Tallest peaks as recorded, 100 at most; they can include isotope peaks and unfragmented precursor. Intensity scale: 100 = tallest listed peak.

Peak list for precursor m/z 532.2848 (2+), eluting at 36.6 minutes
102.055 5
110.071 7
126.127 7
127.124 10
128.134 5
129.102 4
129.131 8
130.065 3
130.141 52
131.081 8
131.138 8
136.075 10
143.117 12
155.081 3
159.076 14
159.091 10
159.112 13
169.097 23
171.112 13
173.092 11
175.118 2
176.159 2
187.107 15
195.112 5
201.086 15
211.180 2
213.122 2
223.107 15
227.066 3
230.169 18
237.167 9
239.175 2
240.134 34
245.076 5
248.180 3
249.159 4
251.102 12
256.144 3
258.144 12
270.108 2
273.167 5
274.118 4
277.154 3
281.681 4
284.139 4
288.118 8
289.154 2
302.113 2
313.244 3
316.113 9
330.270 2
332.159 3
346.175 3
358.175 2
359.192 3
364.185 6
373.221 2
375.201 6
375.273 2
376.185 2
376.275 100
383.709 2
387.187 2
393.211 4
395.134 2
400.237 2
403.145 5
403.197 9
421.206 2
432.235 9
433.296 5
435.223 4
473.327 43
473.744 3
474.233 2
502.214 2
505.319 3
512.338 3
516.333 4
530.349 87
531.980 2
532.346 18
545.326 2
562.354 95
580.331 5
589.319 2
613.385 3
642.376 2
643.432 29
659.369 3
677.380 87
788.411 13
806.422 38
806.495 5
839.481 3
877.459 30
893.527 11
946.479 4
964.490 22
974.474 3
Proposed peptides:
#1 VSAEDWK[TMT6plex] [very high]
Modified residues: a TMT 6/10/11-plex tag on K7
Formula: C45[13C]4H75N10[15N]O15
Calculated monoisotopic mass: 1062.5549 Da
Error: +0.2 ppm
Intensity explained: 63%
Cleavages seen: 6 of 6
Neutral mass: 1062.555 Da
Stretches of unproven order: none
Identified fragments: 102.055: E immonium; 126.127: reporter ion; 127.124: reporter ion; 128.134: reporter ion; 129.131: reporter ion; 130.141: reporter ion; 131.081: internal SA-CO; 131.138: reporter ion; 159.076: internal SA; 159.091: W immonium; 159.112: a2; 169.097: b2-H2O; 173.092: internal AE-CO; 187.107: b2; 201.086: internal AE; 227.066: internal ED-H2O; 230.169: cleaved tag; 240.134: b3-H2O; 245.076: internal ED; 258.144: b3; 270.108: internal SAE-H2O; 274.118: internal DW-CO; 288.118: internal SAE; 302.113: internal DW; 316.113: internal AED; 359.192: a4; 376.275: y1; 387.187: b4; 403.145: internal SAED; 473.744: y6-H2O^2+; 474.233: y6-NH3^2+; 502.214: b5; 545.326: y2-NH3; 562.354: y2; 659.369: y3-H2O; 677.380: y3; 788.411: y4-H2O; 806.422: y4; 877.459: y5; 946.479: y6-H2O; 964.490: y6

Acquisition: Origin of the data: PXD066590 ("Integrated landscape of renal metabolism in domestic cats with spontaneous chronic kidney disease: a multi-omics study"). This sample is of Felis catus origin. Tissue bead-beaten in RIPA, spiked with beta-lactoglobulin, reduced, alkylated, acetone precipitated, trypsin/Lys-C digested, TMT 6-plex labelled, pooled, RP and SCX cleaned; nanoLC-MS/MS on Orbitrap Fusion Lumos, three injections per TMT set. Cleavage enzyme: trypsin. Instrument of acquisition: Orbitrap Fusion Lumos.